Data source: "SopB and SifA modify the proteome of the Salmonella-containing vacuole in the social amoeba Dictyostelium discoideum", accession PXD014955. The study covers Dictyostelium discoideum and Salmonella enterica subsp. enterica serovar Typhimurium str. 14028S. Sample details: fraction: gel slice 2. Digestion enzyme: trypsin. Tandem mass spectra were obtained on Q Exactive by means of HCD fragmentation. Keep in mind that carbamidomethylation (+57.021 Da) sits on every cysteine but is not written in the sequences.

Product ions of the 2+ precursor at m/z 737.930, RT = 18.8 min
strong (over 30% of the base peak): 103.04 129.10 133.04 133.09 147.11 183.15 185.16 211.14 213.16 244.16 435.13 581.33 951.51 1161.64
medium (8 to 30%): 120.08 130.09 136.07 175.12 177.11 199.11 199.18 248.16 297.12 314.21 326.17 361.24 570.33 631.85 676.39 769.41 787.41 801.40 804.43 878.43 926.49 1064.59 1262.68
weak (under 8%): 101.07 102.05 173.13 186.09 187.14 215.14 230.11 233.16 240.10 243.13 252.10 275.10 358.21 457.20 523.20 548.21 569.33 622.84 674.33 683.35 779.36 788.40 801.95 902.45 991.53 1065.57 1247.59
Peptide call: VITPIFQSIDLTK
Est. probability: 0.99
Formula: C69H115N15O20
Calculated monoisotopic mass: 1473.8443 Da
Intensity explained: 57%
Bonds covered: 9 of 12
Protein: Arf guanyl-nucleotide exchange factor (DDB_G0290369, Q54G75)
Position in protein: 1271-1283
Species: Dictyostelium discoideum
Precursor neutral mass: 1473.845 Da
Order taken from the database: V1-I2, S8-D10
Identified fragments:
147.11 → y1
248.16 → y2
361.24 → y3
676.39 → y6
804.43 → y7
951.51 → y8
1064.59 → y9
1161.64 → y10
581.33 → y10^2
1262.68 → y11
631.85 → y11^2
213.16 → b2
314.21 → b3
129.10 → y1-H2O
130.09 → y1-NH3
787.41 → y7-NH3
622.84 → y11-H2O^2
185.16 → a2
183.15 → int(PI-CO)
187.14 → int(IT-CO)
199.11 → int(TP)
211.14 → int(PI)
215.14 → int(IT)
358.21 → int(PIF)
101.07 → imm. Q
120.08 → imm. F